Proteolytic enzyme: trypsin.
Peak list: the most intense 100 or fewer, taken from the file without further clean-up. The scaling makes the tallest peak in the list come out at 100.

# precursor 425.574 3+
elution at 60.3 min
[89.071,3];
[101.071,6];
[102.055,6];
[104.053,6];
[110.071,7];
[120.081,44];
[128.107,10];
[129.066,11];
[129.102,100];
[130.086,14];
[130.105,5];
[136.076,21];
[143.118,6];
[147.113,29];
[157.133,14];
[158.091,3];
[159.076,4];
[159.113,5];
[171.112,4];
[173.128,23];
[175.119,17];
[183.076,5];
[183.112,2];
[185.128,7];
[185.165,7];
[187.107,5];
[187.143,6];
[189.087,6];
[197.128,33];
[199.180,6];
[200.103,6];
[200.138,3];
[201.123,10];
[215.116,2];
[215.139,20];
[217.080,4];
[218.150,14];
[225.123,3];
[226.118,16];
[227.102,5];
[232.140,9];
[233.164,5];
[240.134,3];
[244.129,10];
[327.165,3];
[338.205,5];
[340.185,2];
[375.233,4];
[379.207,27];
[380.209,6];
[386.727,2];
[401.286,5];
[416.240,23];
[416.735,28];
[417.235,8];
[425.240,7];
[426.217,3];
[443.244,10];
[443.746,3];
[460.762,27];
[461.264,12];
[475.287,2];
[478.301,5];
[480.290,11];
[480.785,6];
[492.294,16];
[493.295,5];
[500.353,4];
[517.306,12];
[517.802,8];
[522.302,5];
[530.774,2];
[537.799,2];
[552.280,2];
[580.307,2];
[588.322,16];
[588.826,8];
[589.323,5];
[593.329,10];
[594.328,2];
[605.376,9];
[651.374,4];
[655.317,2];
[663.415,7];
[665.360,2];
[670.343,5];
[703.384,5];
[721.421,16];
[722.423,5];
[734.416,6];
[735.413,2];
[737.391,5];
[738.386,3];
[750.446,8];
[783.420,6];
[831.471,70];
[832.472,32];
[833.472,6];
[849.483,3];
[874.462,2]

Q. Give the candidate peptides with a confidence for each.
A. VTDKPEILFGR [very strong]

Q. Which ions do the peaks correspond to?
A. 831.471: y7, 120.081: imm. F, 832.472: y7 iso1, 379.207: y3, 173.128: a2, 416.240: y7(2+), 175.119: y1, 588.322: y10(2+), 492.294: y4, 480.290: y8(2+), 201.123: b2, 232.140: y2, 605.376: y5, 588.826: y10(2+) iso1, 783.420: b7, 734.416: y6, 833.472: y7 iso2, 102.055: imm. E, 380.209: y3 iso1, 670.343: b6, 589.323: y10(2+) iso2, 493.295: y4 iso1, 158.091: y1-NH3, 327.165: b6-NH3(2+), 735.413: y6 iso1, 340.185: internal PEI, 537.799: y9(2+), 215.116: y2-NH3, 183.112: b2-H2O

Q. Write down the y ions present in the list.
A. y1, y2, y3, y4, y5, y6, y7, y8, y9 and y10.

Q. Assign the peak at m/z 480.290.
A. Identity of m/z 480.290: y8(2+) - the last 8 residues (KPEILFGR), charge 2+.

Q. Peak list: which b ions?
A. b2, b6 and b7.

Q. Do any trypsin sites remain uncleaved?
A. The peptide contains none.